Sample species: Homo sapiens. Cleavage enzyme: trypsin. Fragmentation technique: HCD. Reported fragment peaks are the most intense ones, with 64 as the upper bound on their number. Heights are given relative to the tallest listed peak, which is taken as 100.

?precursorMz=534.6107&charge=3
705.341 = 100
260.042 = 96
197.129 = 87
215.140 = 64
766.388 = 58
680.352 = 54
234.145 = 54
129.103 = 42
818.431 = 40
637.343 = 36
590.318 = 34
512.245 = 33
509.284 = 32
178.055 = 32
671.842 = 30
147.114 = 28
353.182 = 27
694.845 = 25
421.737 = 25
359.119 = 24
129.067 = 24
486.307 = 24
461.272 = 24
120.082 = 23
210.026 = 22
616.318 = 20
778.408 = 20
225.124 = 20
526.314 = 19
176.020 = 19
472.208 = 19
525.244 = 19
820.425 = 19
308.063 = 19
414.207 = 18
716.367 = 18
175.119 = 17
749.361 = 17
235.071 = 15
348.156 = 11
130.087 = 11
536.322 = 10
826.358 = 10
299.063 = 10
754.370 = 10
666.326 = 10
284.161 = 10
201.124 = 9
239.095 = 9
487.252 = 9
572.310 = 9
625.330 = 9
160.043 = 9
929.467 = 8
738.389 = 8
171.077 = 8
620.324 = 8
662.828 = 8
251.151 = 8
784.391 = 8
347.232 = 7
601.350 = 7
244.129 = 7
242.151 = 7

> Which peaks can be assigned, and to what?
y1 +K = 147.11 | y2 +S = 234.15 | y3 +I = 347.23 | y4 +N = 461.27 | y5 +E = 590.32 | y6 +D = 705.34 | y7 +L = 818.43 | y10 2+ +RQE = 616.32 | y11 2+ +Q = 680.35 | b6 = 784.39 | y1-H2O = 129.10 | y1-NH3 = 130.09 | y5-H2O = 572.31 | y8-H2O = 929.47 | y11-NH3 2+ = 671.84 | b2-H2O = 225.12 | b3-H2O = 353.18 | b4-H2O = 509.28 | b5-H2O = 637.34 | b6-H2O = 766.39 | a2 = 215.14 | internal IS = 201.12 | internal IQ = 242.15 | internal DEN = 359.12 | internal LDEN = 472.21 | internal IQRQ = 526.31

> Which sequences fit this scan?
#1 EIQRQELDENISK	99%